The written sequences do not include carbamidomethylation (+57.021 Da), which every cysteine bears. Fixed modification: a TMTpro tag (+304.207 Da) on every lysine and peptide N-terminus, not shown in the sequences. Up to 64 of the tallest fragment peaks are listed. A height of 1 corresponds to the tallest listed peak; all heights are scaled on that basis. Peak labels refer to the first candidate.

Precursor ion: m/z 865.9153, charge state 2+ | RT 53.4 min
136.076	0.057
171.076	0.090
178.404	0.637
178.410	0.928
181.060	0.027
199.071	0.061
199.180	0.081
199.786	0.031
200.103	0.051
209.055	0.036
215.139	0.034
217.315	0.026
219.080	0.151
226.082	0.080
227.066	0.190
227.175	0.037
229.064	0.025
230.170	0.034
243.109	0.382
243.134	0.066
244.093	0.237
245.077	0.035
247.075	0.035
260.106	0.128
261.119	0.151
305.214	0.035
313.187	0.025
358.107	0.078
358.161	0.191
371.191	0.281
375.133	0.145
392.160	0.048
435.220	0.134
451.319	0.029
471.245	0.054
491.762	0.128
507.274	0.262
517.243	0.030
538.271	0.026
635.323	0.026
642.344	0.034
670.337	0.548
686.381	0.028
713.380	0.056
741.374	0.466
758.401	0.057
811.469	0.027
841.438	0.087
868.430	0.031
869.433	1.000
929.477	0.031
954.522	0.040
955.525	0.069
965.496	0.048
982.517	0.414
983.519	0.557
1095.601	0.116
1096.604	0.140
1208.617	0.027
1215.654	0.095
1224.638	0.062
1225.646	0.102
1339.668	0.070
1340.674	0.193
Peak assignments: 869.433 b(5), 670.337 b(3), 741.374 b(4), 982.517 b(6), 243.109 y(2)-H2O, 507.274 b(2), 244.093 y(2)-NH3, 358.161 internal LED, 261.119 y(2), 375.133 y(3)-NH3, 1096.604 b(7) isotope, 1095.601 b(7), 841.438 a(5), 1339.668 b(9), 1224.638 b(8), 136.076 immonium Y, 713.380 a(4), 471.245 internal LLED, 965.496 b(6)-NH3, 392.160 y(3), 954.522 a(6), 305.214 tag ion, 642.344 a(3), 313.187 internal AQL
Putative IDs: {"SDYAQLLEDMQN": 0.99}
Mods: only the fixed ones; Formula: C67[13C]7H116N16[15N]2O27S; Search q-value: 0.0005; From protein: V-type proton ATPase catalytic subunit A (ATP6V1A, P38606); Location: 599-610; Organism: Homo sapiens; Cleavage: one end was not made by the enzyme; Residues the ladder does not order: S1-D2, Q11-N12

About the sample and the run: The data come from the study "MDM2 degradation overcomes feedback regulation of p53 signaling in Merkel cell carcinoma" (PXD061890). Organism: Homo sapiens. Enzyme: trypsin. Tandem mass spectra were obtained on Orbitrap Fusion Lumos by means of HCD fragmentation.